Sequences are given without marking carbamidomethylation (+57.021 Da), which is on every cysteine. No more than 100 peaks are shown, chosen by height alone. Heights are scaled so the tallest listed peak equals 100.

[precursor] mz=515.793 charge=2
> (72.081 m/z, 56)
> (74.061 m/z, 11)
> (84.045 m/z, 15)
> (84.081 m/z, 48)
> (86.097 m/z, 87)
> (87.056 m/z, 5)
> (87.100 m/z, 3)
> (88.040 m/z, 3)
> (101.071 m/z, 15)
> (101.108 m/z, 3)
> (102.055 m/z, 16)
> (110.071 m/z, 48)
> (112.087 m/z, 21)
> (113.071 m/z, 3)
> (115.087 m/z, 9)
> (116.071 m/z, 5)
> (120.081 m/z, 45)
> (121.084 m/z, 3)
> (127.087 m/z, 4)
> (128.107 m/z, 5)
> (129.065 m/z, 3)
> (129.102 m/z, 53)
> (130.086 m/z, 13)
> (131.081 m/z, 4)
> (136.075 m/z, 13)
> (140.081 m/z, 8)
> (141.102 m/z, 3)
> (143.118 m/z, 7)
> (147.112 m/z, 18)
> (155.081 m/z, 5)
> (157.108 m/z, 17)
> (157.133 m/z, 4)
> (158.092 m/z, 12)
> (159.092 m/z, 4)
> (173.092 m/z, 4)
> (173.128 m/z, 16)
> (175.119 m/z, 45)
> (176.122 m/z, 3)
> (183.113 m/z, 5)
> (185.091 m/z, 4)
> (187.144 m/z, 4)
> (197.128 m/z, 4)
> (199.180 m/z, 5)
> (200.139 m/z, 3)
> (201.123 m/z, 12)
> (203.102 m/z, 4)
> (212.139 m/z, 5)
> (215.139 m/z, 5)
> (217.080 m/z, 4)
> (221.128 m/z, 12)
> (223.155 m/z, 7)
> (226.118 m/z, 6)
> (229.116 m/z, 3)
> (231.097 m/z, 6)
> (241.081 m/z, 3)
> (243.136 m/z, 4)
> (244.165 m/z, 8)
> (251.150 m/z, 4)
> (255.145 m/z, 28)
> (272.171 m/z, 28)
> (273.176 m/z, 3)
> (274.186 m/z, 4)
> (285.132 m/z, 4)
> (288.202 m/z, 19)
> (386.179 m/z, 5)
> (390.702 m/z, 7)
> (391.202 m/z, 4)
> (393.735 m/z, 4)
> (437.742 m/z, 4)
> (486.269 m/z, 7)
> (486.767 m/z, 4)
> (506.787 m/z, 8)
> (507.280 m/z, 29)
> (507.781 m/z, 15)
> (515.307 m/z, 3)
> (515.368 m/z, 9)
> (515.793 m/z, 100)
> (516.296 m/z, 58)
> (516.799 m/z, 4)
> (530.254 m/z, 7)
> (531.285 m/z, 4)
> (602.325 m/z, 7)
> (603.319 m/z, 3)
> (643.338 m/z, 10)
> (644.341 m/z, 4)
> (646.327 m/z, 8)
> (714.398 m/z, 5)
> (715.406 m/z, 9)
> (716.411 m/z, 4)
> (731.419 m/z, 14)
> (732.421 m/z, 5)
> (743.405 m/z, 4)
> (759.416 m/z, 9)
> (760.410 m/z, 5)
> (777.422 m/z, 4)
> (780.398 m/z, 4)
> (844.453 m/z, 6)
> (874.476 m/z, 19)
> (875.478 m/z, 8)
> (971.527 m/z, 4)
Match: RPSTFGIPR
Est. probability: 0.99
Next best: none in contention
Modified residues: none
Elemental formula: C46H75N15O12
Share of listed intensity explained: 48%
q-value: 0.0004
Protein's organism: Homo sapiens
Residues whose order the peaks leave open: S3-G6
Interpreted peaks:
175.119 y1
272.171 y2
777.422 y7
874.476 y8
437.742 y8++
646.327 b6
759.416 b7
157.108 y1-H2O
158.092 y1-NH3
255.145 y2-NH3
731.419 a7
506.787 precursor-H2O++
507.280 precursor-NH3++
515.793 precursor++
74.061 imm(T)
86.097 imm(L/I)
112.087 imm(R-NH3)
120.081 imm(F)
87.100 imm(L/I) isotope
121.084 imm(F) isotope
176.122 y1 isotope
273.176 y2 isotope
507.781 precursor-NH3++ isotope
516.296 precursor++ isotope
516.799 precursor++ 2nd isotope
732.421 a7 isotope
875.478 y8 isotope

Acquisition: Sample species: Homo sapiens. Experimental condition: strain: HBLAK; material: cultured cells; genotype: empty vector control; health: benign urothelial; medium: CnT-Prime epithelial culture medium. Enzyme used for proteolysis: trypsin. These are HCD spectra acquired on Q Exactive.